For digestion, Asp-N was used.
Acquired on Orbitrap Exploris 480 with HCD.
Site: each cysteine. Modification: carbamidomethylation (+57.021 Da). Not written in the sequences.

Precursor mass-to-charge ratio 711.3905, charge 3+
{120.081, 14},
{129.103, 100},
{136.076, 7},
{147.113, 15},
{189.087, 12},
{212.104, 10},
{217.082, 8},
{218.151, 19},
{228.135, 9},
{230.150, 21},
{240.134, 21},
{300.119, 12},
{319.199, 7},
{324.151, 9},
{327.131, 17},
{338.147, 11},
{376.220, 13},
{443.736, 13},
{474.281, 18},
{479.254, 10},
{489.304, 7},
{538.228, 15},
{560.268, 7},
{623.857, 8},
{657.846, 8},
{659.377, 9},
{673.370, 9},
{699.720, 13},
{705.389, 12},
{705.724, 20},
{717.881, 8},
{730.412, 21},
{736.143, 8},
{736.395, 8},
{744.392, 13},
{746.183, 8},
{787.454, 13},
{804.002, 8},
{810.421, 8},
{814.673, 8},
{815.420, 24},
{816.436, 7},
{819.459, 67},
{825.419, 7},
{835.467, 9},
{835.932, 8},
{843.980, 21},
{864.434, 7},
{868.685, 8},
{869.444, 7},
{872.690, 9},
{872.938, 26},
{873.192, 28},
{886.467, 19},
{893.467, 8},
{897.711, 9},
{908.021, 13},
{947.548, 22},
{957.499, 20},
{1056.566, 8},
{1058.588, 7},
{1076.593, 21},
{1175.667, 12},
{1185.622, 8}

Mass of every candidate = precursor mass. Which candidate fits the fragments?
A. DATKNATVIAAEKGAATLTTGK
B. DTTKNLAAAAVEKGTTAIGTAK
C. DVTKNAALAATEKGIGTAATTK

It's B: DTTKNLAAAAVEKGTTAIGTAK.

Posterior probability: 99%
Fragment matches: 129.103 = y1-18, 147.113 = y1, 189.087 = a2, 217.082 = b2, 218.151 = y2, 228.135 = int NL, 230.150 = int TK, 300.119 = b3-18, 319.199 = y3, 376.220 = y4, 443.736 = b9(2+), 474.281 = y10(2+), 479.254 = b10(2+), 489.304 = y5, 560.268 = b5, 623.857 = y13(2+), 659.377 = y14(2+), 705.389 = p-18(3+), 705.724 = p-17(3+), 730.412 = y16(2+), 736.395 = b15(2+), 744.392 = b7, 815.420 = b8, 819.459 = y9, 835.467 = y18-17(2+), 843.980 = y18(2+), 869.444 = b9-17, 886.467 = b9, 908.021 = y19(2+), 947.548 = y10, 957.499 = b10, 1056.566 = b11, 1058.588 = y11-18, 1076.593 = y11, 1175.667 = y12, 1185.622 = b12